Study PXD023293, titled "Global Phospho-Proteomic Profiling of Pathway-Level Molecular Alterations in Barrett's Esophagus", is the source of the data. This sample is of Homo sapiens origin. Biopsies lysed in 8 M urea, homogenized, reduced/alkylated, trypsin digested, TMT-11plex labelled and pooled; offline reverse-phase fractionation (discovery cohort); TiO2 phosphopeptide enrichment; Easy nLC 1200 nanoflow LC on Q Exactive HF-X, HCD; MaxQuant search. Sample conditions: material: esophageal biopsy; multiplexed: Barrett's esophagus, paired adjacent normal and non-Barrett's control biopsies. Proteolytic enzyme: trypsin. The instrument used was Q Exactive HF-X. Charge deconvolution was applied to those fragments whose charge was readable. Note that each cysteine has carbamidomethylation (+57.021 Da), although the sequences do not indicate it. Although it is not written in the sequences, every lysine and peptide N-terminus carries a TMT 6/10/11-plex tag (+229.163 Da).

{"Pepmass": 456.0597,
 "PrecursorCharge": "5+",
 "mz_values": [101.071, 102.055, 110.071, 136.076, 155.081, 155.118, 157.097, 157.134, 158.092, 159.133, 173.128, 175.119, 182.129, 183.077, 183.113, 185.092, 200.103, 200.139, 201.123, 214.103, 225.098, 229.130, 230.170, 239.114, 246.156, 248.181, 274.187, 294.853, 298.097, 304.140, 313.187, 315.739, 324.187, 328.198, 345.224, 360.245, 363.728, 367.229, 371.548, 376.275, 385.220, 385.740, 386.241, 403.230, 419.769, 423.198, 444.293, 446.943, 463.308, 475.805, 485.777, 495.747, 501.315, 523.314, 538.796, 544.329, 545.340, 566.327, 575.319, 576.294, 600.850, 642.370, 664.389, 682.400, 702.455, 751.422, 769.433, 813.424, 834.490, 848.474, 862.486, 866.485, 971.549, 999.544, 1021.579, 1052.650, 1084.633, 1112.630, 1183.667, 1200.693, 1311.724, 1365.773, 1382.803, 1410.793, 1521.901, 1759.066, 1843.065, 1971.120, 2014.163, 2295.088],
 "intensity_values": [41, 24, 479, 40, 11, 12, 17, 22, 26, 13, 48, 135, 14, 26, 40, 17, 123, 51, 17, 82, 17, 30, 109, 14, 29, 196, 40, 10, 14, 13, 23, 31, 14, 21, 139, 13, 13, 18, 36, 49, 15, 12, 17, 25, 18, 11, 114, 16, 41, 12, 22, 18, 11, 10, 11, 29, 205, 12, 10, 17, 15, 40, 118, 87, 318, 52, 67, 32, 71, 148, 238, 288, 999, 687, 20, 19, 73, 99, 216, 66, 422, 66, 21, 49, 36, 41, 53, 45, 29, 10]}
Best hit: KDCHLAQVPSHTVVAR, probability 99%
Molecular formula: C93[13C]8H168N28[15N]2O27S; Calculated monoisotopic mass: 2275.2625 Da; Error: -0.2 ppm; Matched intensity: 80%; Bond coverage: 14 of 15; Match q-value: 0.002; Protein: Serotransferrin (TF, P02787); Position in protein: 258-273; Stretches of unproven order: K1-D2
Marked peaks: imm(Q) (101.071) | imm(H) (110.071) | PS-CO internal (157.097) | y1-NH3 (158.092) | TV-CO internal (173.128) | y1 (175.119) | TV-H2O internal (183.113) | PS internal (185.092) | AQ internal (200.103) | TV internal (201.123) | SH internal (225.098) | y2-NH3 (229.130) | intact tag (230.170) | HT internal (239.114) | y2 (246.156) | CH internal (298.097) | LAQ internal (313.187) | y3-NH3 (328.198) | y3 (345.224) | b5³⁺ (371.548) | y7²⁺ (385.220) | PSHT internal (423.198) | y4 (444.293) | y10-NH3²⁺ (538.796) | y5 (545.340) | y6-H2O (664.389) | y6 (682.400) | b2 (702.455) | y7-H2O (751.422) | y7 (769.433) | a3 (834.490) | y8-H2O (848.474) | b3 (862.486) | y8 (866.485) | a4 (971.549) | b4 (999.544) | a5 (1084.633) | b5 (1112.630) | b6 (1183.667) | b7 (1311.724) | a8 (1382.803) | b8 (1410.793)